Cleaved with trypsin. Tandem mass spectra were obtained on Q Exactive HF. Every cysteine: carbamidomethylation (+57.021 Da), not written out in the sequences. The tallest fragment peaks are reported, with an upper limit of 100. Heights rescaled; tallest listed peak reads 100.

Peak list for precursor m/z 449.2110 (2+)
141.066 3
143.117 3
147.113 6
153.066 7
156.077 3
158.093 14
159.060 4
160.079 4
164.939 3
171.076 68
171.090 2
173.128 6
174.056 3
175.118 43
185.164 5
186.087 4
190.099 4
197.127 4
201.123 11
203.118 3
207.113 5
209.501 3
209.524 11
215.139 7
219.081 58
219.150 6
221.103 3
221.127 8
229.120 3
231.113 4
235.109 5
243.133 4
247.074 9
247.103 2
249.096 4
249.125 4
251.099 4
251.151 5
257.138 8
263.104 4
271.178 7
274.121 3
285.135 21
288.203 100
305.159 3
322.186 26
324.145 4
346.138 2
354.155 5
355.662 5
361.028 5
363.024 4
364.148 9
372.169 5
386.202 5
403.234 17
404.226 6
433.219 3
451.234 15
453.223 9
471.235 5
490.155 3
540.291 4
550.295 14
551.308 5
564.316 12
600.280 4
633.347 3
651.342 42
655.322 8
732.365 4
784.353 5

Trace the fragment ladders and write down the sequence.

Neutral mass 896.407 Da (precursor m/z 449.2110, 2+).

y series | from C-terminus | start H2O + H+ (19.018):
y1 175.118: +156.100 = R
y2 288.203: +113.085 = L/I
y3 403.234: +115.031 = D
y4 550.295: +147.061 = F
y5 651.342: +101.047 = T
From the last y ion to the intact peptide (MH+): 246.07 = maybe D + M; order not shown

That gives [246.07]TFDLR; these steps do not settle the rest. L stands for leucine or isoleucine, which have the same mass.

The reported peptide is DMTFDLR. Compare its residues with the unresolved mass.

DM weighs 246.067, for the gap of 246.07.
The peptide's calculated mass is 896.406 Da.

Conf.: 95%
Fragment assignments:
- y1, 175.118
- y2, 288.203
- y3, 403.234
- y4, 550.295
- y5, 651.342
- b2, 247.074
- y1-NH3, 158.093
- y2-NH3, 271.178
- y3-NH3, 386.202
- a2, 219.081
- TF-CO internal, 221.127
- TF-H2O internal, 231.113
- FD-CO internal, 235.109
- TF internal, 249.125
- FD internal, 263.104
- TFD-H2O internal, 346.138
- TFD internal, 364.148